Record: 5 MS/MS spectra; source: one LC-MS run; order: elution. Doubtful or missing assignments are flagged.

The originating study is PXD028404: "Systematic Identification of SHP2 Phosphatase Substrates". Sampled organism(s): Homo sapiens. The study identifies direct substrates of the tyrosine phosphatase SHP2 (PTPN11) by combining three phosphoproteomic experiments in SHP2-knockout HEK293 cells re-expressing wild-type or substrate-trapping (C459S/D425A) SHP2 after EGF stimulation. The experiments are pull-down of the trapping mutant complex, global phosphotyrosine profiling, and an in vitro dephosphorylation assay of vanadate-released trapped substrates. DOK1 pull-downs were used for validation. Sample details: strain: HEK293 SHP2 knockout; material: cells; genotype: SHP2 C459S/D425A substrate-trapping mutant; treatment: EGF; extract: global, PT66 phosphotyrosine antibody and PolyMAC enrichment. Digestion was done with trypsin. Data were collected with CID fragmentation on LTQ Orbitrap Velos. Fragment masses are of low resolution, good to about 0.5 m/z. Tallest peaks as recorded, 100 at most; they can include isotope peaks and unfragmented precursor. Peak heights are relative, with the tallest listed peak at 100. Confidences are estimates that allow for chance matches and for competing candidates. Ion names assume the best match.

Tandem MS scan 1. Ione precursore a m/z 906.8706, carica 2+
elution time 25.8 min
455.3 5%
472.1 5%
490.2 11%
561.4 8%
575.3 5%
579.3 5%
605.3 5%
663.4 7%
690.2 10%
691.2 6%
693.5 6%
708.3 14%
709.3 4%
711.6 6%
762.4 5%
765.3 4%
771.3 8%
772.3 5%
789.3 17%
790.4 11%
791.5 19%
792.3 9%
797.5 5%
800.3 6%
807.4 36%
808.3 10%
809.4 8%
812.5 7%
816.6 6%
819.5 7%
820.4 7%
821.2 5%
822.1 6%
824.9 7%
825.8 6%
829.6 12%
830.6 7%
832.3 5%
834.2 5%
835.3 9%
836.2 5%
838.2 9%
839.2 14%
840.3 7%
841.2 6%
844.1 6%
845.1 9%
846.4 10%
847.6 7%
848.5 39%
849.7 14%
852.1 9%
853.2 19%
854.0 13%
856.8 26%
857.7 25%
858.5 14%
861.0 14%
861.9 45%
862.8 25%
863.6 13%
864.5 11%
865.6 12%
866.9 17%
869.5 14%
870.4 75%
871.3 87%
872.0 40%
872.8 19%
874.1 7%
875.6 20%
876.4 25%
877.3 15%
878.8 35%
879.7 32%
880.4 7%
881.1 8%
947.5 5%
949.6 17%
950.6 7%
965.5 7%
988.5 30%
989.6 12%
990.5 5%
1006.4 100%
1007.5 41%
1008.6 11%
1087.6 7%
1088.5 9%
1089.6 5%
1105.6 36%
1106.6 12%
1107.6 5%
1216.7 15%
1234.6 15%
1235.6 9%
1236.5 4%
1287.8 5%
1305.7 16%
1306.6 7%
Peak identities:
* 1006.4 = y9
* 1007.5 = y9 isotope
* 848.5 = y7
* 807.4 = b8
* 1105.6 = y10
* 791.5 = y6
* 949.6 = y8
* 789.3 = b8-H2O
* 1305.7 = y12
* 1216.7 = y11-H2O
* 1234.6 = y11
* 708.3 = b7
* 1106.6 = y10 isotope
* 490.2 = b5-H2O
* 790.4 = b8-H2O isotope
* 808.3 = b8 isotope
* 846.4 = b9-H2O
* 690.2 = b7-H2O
* 792.3 = y6 isotope
* 1235.6 = y11 isotope
* 561.4 = b6-H2O
* 965.5 = b10
* 1306.6 = y12 isotope
* 1087.6 = y10-H2O
* 663.4 = y5
* 950.6 = y8 isotope
* 691.2 = b7-H2O isotope
* 579.3 = b6
* 1287.8 = y12-H2O
* 947.5 = b10-H2O
* 709.3 = b7 isotope
Peptide matches:
1. DSM[Oxidation]SAAEVGTGQY[Phospho]ATTK, probability 0.85
2. DSM[Oxidation]SAAEVGTGQYAT[Phospho]TK, probability 0.10
Too few site-determining ions to place the modification firmly.
Explained intensity: 35%; Residues whose order the peaks leave open: D1-A5, Y13-K17

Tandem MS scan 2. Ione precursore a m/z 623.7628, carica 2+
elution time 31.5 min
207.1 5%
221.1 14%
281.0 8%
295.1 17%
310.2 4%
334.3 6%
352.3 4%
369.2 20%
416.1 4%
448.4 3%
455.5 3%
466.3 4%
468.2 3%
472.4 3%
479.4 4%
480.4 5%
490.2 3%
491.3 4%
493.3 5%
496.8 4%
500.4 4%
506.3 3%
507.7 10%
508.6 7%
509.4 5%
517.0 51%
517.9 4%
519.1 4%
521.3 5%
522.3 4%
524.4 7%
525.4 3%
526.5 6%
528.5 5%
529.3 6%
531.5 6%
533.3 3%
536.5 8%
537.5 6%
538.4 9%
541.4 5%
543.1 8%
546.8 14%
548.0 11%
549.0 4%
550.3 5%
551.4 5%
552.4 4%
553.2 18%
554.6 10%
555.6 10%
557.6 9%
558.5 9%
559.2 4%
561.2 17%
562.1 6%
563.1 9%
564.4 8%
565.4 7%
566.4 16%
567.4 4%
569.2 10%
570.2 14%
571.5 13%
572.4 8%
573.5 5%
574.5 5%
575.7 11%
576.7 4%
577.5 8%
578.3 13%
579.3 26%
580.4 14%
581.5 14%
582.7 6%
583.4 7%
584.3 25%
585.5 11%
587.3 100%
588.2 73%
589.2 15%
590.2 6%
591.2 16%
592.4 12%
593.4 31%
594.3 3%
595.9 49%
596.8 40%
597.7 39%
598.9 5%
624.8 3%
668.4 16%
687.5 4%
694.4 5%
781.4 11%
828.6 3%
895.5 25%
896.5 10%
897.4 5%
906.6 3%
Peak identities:
* 517.0 = y7++
* 579.3 = b5
* 895.5 = y6
* 553.2 = y3
* 561.2 = b5-H2O
* 566.4 = y8++
* 668.4 = y4
* 781.4 = y5
* 896.5 = y6 isotope
* 334.3 = b3-H2O
* 562.1 = b5-H2O isotope
* 694.4 = b6
* 310.2 = y2
* 352.3 = b3
* 466.3 = b4
Peptide matches:
1. DVHNLDY[Phospho]YK, probability 0.95
Explained intensity: 19%; Residues whose order the peaks leave open: Y8-K9

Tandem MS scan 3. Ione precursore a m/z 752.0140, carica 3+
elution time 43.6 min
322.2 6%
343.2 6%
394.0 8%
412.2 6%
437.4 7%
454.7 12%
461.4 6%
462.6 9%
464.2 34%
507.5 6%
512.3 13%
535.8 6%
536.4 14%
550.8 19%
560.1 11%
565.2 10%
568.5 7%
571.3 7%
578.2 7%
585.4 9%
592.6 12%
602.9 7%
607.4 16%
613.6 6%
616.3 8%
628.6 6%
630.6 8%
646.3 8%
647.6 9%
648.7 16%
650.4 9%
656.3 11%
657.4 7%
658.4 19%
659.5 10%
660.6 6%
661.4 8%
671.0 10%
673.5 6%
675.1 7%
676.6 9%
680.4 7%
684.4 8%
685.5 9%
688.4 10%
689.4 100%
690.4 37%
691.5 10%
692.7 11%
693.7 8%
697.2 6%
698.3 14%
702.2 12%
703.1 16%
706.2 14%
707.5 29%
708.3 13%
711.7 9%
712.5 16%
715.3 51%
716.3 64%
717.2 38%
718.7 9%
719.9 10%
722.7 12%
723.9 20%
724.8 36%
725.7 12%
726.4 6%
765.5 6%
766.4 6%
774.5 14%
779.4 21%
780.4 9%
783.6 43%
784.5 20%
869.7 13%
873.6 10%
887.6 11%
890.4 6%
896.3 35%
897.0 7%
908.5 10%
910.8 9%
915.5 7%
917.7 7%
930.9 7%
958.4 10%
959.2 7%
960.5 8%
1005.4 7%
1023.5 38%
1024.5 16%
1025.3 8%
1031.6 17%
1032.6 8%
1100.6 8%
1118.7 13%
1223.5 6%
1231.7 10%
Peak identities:
* 689.4 = b6
* 715.3 = y18+++
* 783.6 = y13++
* 1023.5 = y7
* 690.4 = b6 isotope
* 896.3 = y15++
* 464.2 = b4
* 779.4 = y5
* 1031.6 = b10
* 1024.5 = y7 isotope
* 536.4 = y4
* 1118.7 = b11
* 512.3 = y7++
* 560.1 = b11++
* 908.5 = y6
* 1231.7 = b12
* 873.6 = b8
* 910.8 = b16++
* 780.4 = y5 isotope
* 616.3 = b12++
* 960.5 = b9
* 394.0 = b7++
* 1032.6 = b10 isotope
* 1005.4 = y7-H2O
* 437.4 = b8++
* 1223.5 = y9
* 322.2 = y2
* 890.4 = y6-H2O
Peptide matches:
1. [Gln->pyro-Glu]-QRPVPQPSSASLDEY[Phospho]TLM[Oxidation]R, probability 0.99
Explained intensity: 40%; Residues whose order the peaks leave open: R2-V4, P5-Q6, M18-R19

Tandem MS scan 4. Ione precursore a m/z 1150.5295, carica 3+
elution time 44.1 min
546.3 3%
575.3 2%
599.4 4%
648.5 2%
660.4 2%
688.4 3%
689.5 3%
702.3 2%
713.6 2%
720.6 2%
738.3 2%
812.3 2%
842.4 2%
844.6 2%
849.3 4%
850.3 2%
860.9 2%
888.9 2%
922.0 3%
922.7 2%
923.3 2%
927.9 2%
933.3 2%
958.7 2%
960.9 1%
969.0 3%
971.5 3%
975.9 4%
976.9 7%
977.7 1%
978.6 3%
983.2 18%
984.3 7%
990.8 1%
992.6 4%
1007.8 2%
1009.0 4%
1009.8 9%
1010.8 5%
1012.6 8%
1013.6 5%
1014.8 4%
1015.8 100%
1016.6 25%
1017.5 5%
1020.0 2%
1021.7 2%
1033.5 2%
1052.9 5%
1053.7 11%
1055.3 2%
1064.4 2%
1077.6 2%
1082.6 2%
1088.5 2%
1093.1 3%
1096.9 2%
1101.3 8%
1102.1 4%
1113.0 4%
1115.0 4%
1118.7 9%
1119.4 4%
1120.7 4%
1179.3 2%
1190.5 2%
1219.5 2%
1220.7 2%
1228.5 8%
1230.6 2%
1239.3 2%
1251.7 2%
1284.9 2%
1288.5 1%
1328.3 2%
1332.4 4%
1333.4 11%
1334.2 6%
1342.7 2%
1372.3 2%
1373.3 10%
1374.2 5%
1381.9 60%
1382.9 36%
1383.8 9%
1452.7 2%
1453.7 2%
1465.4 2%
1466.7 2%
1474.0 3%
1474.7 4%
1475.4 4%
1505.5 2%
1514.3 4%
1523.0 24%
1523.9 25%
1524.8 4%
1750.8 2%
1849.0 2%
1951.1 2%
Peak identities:
* 1015.8 = y29+++
* 1381.9 = y26++
* 1523.0 = y29++
* 983.2 = y28+++ or y29-H3PO4+++
* 1333.4 = y25++
* 1053.7 = y30+++
* 1009.8 = y29-H2O+++ or y29-NH3+++
* 1228.5 = y12 or y23++
* 1012.6 = y10
* 1013.6 = y10 isotope
* 975.9 = y18++
* 849.3 = y16++
* 1120.7 = y21++
* 688.4 = b6
* 1342.7 = y13
* 1179.3 = y23-H3PO4++
* 844.6 = y8
* 1033.5 = y19++
Peptide matches:
1. EYIPGQPPLSQSSDSS[Phospho]PTRNSEPAGLETPEAK, probability 0.60
2. EYIPGQPPLSQSSDS[Phospho]SPTRNSEPAGLETPEAK, probability 0.15
3. EYIPGQPPLSQSSDSSPTRNS[Phospho]EPAGLETPEAK, probability 0.10
4. EYIPGQPPLSQSSDSSPT[Phospho]RNSEPAGLETPEAK, probability 0.05
Too few site-determining ions to place the modification firmly.

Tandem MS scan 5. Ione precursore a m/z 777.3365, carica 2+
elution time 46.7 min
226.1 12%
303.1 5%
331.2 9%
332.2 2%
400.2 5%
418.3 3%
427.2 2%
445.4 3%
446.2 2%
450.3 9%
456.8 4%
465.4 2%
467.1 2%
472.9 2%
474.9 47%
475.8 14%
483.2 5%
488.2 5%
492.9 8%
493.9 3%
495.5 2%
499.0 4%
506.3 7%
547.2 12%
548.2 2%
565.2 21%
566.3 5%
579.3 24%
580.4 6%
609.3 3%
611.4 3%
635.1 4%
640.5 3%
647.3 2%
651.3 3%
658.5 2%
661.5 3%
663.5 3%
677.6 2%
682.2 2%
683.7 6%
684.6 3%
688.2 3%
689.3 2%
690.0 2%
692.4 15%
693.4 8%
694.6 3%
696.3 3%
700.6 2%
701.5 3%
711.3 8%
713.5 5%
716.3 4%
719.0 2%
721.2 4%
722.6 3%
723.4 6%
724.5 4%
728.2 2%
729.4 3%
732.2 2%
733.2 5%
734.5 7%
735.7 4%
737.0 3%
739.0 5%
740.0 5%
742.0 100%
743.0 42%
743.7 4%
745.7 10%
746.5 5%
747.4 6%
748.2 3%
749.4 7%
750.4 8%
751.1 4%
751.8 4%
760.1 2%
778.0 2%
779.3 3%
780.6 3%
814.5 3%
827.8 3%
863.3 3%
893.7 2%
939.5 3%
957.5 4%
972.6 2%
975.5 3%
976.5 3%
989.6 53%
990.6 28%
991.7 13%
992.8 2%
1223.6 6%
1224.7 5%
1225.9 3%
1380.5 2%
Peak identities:
* 989.6 = y8
* 990.6 = y8 isotope
* 579.3 = y4
* 565.2 = b4
* 692.4 = y5
* 547.2 = b4-H2O
* 450.3 = y3
* 331.2 = b2
* 693.4 = y5 isotope
* 580.4 = y4 isotope
* 400.2 = b3-H2O
* 566.3 = b4 isotope
* 975.5 = b8
* 548.2 = b4-H2O isotope
* 972.6 = y8-NH3
Peptide matches:
1. SY[Phospho]SM[Oxidation]PISIEFQR, probability 0.55
2. S[Phospho]YSM[Oxidation]PISIEFQR, probability 0.40
Too few site-determining ions to place the modification firmly.